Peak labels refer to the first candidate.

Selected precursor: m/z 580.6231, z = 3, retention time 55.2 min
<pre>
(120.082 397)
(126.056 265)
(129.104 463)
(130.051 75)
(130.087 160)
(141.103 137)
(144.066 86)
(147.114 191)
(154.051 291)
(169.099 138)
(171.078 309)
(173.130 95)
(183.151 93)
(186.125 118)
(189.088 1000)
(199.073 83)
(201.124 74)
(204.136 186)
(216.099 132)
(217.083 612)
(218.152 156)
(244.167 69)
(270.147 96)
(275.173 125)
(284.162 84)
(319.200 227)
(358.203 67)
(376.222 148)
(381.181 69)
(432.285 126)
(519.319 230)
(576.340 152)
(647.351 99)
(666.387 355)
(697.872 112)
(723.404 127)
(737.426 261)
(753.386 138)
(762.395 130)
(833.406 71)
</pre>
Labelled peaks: y1 +K at 147.114, y2 +A at 218.152, y3 +T at 319.200, y4 +L at 432.285, y5 +S at 519.319, y6 +F at 666.387, y7 +A at 737.426, y11^2 at 647.351, y12^2 +T at 697.872, y13^2 +E at 762.395, b2 +SE at 217.083, y1-H2O at 129.104, y1-NH3 at 130.087, y2-NH3 at 201.124, y13-H2O^2 at 753.386, b2-H2O at 199.073, a2 at 189.088, imm F at 120.082
Suggested sequence: SEETK(cam)QNEAFSLTAK (50%); or SEETKQNE(cam)AFSLTAK (20%); or something else (30%)
The fragments leave the site open.
Precursor neutral mass: 1738.847 Da

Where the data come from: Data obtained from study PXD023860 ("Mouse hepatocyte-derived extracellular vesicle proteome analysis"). The origin of the sample is Mus musculus. Conditions of this sample: strain: AML12; material: extracellular vesicles from hepatocyte conditioned medium; genotype: wild type; medium: serum-free medium; time: 48 h conditioning; extract: ultracentrifugation EV pellet. Proteolytic enzyme: trypsin. Mass spectrometer used: Q Exactive.